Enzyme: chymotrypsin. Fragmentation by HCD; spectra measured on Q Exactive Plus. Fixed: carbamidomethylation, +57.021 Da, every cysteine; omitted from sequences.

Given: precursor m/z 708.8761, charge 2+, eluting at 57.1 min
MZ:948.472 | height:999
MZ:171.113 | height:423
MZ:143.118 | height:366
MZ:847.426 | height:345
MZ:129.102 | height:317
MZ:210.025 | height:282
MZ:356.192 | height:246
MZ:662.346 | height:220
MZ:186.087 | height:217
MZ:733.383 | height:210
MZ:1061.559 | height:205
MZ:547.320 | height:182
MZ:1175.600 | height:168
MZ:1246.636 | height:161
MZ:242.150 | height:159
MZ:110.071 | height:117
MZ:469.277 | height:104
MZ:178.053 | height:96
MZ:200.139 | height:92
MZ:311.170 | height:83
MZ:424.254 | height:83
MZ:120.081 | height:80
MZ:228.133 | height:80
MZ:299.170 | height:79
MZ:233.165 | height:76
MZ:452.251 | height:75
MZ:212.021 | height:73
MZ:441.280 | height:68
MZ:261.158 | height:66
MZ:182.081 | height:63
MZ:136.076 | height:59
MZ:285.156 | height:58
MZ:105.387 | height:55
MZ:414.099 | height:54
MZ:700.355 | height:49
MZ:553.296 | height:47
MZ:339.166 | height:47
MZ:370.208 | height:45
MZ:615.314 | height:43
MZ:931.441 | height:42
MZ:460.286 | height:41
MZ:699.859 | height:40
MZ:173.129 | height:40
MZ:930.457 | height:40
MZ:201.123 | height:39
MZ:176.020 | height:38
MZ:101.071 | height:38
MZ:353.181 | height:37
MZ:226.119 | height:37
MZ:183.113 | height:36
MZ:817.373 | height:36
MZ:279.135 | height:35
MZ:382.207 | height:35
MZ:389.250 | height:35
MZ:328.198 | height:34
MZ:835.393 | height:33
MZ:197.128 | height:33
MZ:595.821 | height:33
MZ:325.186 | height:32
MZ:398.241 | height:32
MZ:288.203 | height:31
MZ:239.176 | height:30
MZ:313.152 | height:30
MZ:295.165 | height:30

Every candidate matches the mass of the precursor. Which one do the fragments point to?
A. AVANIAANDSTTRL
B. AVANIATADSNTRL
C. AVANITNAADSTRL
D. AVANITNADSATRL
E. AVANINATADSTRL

Answer: D

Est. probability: 0.99
Marked peaks:
m/z 288.203: y2
m/z 389.250: y3
m/z 460.286: y4
m/z 547.320: y5
m/z 662.346: y6
m/z 733.383: y7
m/z 847.426: y8
m/z 948.472: y9
m/z 1061.559: y10
m/z 1175.600: y11
m/z 1246.636: y12
m/z 171.113: b2
m/z 242.150: b3
m/z 356.192: b4
m/z 469.277: b5
m/z 930.457: y9-H2O
m/z 931.441: y9-NH3
m/z 615.314: y12-NH3++
m/z 339.166: b4-NH3
m/z 452.251: b5-NH3
m/z 553.296: b6-NH3
m/z 143.118: a2
m/z 328.198: a4
m/z 441.280: a5
m/z 700.355: precursor-NH3++
m/z 186.087: int. AN
m/z 200.139: int. NI-CO
m/z 228.133: int. NI
m/z 285.156: int. VAN
m/z 299.170: int. ANI
m/z 398.241: int. VANI